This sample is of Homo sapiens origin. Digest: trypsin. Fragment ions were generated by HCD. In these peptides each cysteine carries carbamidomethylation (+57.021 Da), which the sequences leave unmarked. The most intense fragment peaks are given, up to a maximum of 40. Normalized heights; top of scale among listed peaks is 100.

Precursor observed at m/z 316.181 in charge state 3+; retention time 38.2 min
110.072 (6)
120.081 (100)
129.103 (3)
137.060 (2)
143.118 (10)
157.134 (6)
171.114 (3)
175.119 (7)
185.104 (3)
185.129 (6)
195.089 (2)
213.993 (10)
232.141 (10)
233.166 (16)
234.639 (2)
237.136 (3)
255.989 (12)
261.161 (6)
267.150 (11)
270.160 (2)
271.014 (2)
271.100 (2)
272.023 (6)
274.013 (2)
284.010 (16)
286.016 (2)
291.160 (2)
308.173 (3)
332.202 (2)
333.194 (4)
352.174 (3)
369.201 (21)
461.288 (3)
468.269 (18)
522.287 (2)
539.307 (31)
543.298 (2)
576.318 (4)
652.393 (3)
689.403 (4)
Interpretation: FFLAVHGR - 0.99
Mods: none
Backbone bonds with an ion: 6 of 7
From protein: Receptor activity-modifying protein 1 (RAMP1, O60894)
Protein positions: 92-99
Organism: Homo sapiens
Measured neutral mass: 945.521 Da
Peak assignments:
110.072 (6) [immonium H]
120.081 (100) [immonium F]
129.103 (3) [?]
137.060 (2) [?]
143.118 (10) [AV-CO internal]
157.134 (6) [LA-CO internal]
171.114 (3) [AV internal]
175.119 (7) [y1]
185.104 (3) [y3++]
185.129 (6) [LA internal]
195.089 (2) [HG internal]
213.993 (10) [?]
232.141 (10) [y2]
233.166 (16) [FL-CO internal]
234.639 (2) [y4++]
237.136 (3) [VH internal]
255.989 (12) [?]
261.161 (6) [FL internal]
267.150 (11) [a2]
270.160 (2) [y5++]
271.014 (2) [?]
271.100 (2) [?]
272.023 (6) [?]
274.013 (2) [?]
284.010 (16) [?]
286.016 (2) [?]
291.160 (2) [?]
308.173 (3) [AVH internal]
332.202 (2) [?]
333.194 (4) [?]
352.174 (3) [y3-NH3]
369.201 (21) [y3]
461.288 (3) [?]
468.269 (18) [y4]
522.287 (2) [?]
539.307 (31) [y5]
543.298 (2) [?]
576.318 (4) [?]
652.393 (3) [y6]
689.403 (4) [?]